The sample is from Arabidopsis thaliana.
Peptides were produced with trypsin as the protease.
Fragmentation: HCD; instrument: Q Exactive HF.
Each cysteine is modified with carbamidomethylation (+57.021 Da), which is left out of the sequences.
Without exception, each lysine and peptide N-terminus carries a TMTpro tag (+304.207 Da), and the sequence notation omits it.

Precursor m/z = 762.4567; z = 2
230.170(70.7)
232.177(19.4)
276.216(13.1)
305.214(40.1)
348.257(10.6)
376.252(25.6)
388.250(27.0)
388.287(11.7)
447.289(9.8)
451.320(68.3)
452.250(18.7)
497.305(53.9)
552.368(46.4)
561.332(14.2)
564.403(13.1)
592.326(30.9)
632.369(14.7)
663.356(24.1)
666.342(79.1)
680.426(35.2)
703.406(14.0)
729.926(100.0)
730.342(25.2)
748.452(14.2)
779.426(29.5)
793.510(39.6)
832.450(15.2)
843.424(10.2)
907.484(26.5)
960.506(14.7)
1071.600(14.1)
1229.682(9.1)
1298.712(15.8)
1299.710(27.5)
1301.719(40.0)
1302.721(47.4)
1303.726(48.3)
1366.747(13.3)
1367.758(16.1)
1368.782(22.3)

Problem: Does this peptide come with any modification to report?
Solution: None.

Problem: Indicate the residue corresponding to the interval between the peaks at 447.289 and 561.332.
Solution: A residue mass of 114.043, that of asparagine (N), matches the observed gap of 114.043.

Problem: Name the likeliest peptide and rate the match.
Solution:
1. AANAAEQLK, 99%

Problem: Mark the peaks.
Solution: 305.214 tag ion, 348.257 a1+, 376.252 b1+, 447.289 b2+, 451.320 y1+, 561.332 b3+, 564.403 y2+, 632.369 b4+, 703.406 b5+, 832.450 b6+, 960.506 b7+

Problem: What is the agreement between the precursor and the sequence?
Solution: The theoretical m/z is 762.4555, which gives an error of +1.6 ppm.

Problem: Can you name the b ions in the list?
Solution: b1, b2, b3, b4, b5, b6 and b7.